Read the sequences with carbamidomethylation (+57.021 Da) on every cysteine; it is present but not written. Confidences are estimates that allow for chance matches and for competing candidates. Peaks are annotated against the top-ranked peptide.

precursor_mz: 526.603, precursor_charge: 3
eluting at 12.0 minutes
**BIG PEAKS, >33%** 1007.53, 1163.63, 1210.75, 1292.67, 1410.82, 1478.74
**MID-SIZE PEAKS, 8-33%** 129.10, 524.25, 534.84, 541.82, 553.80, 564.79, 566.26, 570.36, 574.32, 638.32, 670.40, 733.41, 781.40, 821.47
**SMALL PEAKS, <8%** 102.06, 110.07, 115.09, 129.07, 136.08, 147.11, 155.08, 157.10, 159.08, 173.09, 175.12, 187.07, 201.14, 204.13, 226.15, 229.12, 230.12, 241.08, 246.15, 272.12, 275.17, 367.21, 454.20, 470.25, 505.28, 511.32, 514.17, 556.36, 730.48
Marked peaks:
175.12 y1
821.47 y8
1007.53 y10
553.80 y11 2+
1163.63 y12
1292.67 y13
1478.74 y15
157.10 b2
733.41 y7-NH3
367.21 y7-NH3 2+
638.32 y13-NH3 2+
454.20 b5-H2O
129.10 a2
129.07 int GA
155.08 int PG
159.08 int GE-CO
187.07 int GE
102.06 Imm-E
Suggested sequence: VGEEGVGEAPGARPPR, 98%
Modified residues: none; Intensity explained: 60%; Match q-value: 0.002; Protein: Peptidase S59 domain-containing protein (CHLRE_02g086887v5, A0A2K3E0Z7); Measured neutral mass: 1576.787 Da; Order not fixed by the main ion series: G7-E8, A9-P15

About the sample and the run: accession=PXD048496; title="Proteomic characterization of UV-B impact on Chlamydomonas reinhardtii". organism=Chlamydomonas reinhardtii. Experimental condition: material: cells, membrane-enriched pellet; treatment: UV-B; time: 16 h; medium: High Salt Medium. Proteins were digested with trypsin. Analysis was carried out on Q Exactive HF.